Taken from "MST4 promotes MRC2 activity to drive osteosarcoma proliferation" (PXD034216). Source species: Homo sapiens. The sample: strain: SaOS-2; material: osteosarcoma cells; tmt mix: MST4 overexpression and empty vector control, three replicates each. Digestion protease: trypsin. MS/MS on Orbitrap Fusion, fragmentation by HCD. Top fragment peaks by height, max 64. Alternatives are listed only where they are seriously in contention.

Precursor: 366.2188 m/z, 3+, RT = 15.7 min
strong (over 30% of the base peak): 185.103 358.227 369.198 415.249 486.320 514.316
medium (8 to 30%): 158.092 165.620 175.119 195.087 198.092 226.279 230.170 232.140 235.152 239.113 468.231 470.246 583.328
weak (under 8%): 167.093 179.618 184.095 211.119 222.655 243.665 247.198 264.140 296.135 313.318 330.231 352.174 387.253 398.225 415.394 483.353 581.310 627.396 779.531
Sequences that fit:
- (tmt)-QGVLTHGR - 0.99
PTMs: a TMT 6/10/11-plex tag on the N-terminus | Backbone bonds with an ion: 7 of 7 | Protein match: Small ribosomal subunit protein eS6 (RPS6, P62753) | Protein positions: 65-72 | Species: Homo sapiens | Neutral mass: 1095.635 Da
Identified fragments:
ion	m/z
y1-17	158.09
internal HG-28	167.09
y1	175.12
y3^2	185.10
internal HG	195.09
internal TH-28	211.12
cleaved tag	230.17
y2	232.14
internal TH	239.11
internal THG	296.14
a1	330.23
y3-17	352.17
b1	358.23
y3	369.20
a2	387.25
b2-17	398.23
b2	415.25
y4	470.25
a3	486.32
b3	514.32
y5	583.33
b4	627.40